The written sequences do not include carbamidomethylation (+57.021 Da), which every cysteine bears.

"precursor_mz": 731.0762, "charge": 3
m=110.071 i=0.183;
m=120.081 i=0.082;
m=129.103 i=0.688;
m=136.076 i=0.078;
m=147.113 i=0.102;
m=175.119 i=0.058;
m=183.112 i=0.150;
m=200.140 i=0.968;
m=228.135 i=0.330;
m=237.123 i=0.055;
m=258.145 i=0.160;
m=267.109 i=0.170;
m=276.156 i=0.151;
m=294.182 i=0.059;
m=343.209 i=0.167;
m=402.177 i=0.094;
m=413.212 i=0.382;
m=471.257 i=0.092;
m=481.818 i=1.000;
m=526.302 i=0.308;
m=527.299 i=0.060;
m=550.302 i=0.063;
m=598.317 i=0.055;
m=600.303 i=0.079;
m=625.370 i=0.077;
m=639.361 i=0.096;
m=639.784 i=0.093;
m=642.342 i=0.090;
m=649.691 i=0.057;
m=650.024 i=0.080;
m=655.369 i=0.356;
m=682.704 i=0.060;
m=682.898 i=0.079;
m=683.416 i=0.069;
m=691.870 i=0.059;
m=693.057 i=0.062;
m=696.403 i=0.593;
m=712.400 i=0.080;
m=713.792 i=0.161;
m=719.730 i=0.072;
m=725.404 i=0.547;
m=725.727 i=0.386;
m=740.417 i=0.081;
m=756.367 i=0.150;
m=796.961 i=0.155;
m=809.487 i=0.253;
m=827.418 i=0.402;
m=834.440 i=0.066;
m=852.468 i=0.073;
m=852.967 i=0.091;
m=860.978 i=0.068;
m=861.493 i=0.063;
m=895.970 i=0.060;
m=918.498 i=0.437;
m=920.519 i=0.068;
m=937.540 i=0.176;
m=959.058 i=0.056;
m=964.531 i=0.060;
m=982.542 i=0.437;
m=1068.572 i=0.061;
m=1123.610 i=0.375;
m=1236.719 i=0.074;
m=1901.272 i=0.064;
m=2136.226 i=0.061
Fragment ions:
| m/z | ion |
|---|---|
| 147.113 | y1 +K |
| 276.156 | y2 +E |
| 413.212 | y3 +H |
| 526.302 | y4 +I |
| 625.370 | y5 +V |
| 696.403 | y6 +A |
| 809.487 | y7 +I |
| 937.540 | y8 +Q |
| 1123.610 | y10 +GE |
| 682.898 | y12(2+) +KL |
| 740.417 | y13(2+) +D |
| 796.961 | y14(2+) +L |
| 860.978 | y15(2+) +Q |
| 918.498 | y16(2+) +D |
| 982.542 | y17(2+) +K |
| 655.369 | y17(3+) |
| 693.057 | y18(3+) +I |
| 228.135 | b2 +NI |
| 471.257 | b4 +KD |
| 712.400 | b6 +QL |
| 827.418 | b7 +D |
| 691.870 | b12(2+) |
| 129.103 | y1-H2O |
| 258.145 | y2-H2O |
| 920.519 | y8-NH3 |
| 852.468 | y15-NH3(2+) |
| 200.140 | a2 |
| 725.404 | precursor-NH3(3+) |
| 267.109 | int(HE) |
| 110.071 | imm. H |
| 852.967 | y15-NH3(2+) iso1 |
Assignment: NIKDQLDKLGEQIAVIHEK
How sure: very strong
Close rivals: none found
Molecular formula: C96H163N27O31
Mass error: +2.7 ppm
Share of listed intensity explained: 67%
Source protein: Utrophin (UTRN, P46939)
Observed mass: 2190.207 Da

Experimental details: The material is from Homo sapiens. Peptides were produced with trypsin as the protease. Method used for fragmentation: HCD.